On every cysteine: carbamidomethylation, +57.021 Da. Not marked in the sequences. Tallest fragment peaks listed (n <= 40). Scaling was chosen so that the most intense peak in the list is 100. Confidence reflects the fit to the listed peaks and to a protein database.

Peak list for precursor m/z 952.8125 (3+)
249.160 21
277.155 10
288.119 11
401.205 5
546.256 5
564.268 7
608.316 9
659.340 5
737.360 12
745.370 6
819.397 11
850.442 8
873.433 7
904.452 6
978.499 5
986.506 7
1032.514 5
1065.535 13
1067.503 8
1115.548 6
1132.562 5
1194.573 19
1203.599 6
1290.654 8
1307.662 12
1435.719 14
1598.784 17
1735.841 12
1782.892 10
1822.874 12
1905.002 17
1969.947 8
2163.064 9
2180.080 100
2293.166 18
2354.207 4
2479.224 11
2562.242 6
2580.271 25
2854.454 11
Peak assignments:
- 608.316: y5+
- 737.360: y6+
- 850.442: y7+
- 978.499: y8+
- 1065.535: y9+
- 1194.573: y10+
- 1307.662: y11+
- 1435.719: y12+
- 1598.784: y13+
- 1735.841: y14+
- 1822.874: y15+
- 1969.947: y16+
- 2180.080: y18+
- 2293.166: y19+
- 2479.224: y21+
- 2580.271: y22+
- 1290.654: y22++
- 277.155: b2+
- 564.268: b5+
- 2163.064: y18-NH3+
- 546.256: b5-H2O+
- 659.340: b6-H2O+
- 249.160: a2+
- 288.119: int TGE
- 401.205: int TGEI
- 745.370: int PLFSHY
Call: LYTGEIPLFSHYQIESQIESAFQR - confident
PTMs: none | Chemical formula: C131H194N32O40 | Calculated mass: 2855.4130 Da | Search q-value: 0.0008 | Protein: Ribonuclease E (rne, A0A7H8UIZ4) | Neutral mass: 2855.416 Da | Residues whose order the peaks leave open: L1-Y2, G4-E5, P7-L8, S20-R24

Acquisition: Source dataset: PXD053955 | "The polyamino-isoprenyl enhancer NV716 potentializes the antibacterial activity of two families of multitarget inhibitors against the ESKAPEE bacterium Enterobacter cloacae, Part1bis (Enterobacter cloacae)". This sample is of Enterobacter cloacae origin. Recorded for this sample: strain: ATCC 23355; material: cell lysate; extract: streptavidin enrichment of click-labelled proteins. The peptides come from proteins digested with trypsin. Spectra were acquired on Q Exactive Plus. These are deconvoluted peaks, so an ion of higher charge, the precursor included, can appear at its 1+ m/z.